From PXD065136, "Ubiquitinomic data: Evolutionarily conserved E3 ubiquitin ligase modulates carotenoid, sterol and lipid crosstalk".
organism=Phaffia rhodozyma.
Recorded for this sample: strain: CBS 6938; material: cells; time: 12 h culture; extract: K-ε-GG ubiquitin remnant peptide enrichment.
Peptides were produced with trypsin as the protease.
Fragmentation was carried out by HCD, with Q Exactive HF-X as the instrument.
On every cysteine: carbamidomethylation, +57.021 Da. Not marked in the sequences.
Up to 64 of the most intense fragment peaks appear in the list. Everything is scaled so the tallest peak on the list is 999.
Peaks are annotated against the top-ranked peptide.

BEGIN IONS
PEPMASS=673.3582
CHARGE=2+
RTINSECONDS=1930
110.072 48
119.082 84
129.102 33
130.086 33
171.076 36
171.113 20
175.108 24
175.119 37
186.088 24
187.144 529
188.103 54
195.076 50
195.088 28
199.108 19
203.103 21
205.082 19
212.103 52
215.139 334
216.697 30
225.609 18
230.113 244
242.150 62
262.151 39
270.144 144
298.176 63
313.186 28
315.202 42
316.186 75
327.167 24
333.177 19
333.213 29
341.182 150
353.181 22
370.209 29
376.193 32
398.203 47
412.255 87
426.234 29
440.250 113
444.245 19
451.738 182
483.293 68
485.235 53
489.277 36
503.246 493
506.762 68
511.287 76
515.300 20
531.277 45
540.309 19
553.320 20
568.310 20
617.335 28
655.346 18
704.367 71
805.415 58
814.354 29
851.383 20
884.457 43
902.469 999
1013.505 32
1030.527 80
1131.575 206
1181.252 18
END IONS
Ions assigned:
171.113: int(PT-CO)
175.119: y1
187.144: a2
199.108: int(PT)
212.103: int(TQ-H2O)
215.139: b2
230.113: int(TQ)
242.150: int(QL)
262.151: y2
298.176: b3-H2O
316.186: b3
327.167: int(TQP)
376.193: y3
426.234: b4-H2O
440.250: int(ITQP)
444.245: b4
451.738: y8++
489.277: y4
506.762: y9-H2O++
617.335: y5
704.367: y6
805.415: y7
884.457: y8-H2O
902.469: y8
1013.505: y9-NH3
1030.527: y9
1131.575: y10
Possible sequences:
1. TITQPTSQLNSR	0.99
PTMs: none; Calculated monoisotopic mass: 1344.6997 Da; Precursor error: +1.6 ppm; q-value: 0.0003; From protein: Non-ribosomal peptide synthetase/alpha-aminoadipate reductase and related enzymes (A0A0F7SGD0); Location: 812-823; Precursor neutral mass: 1344.702 Da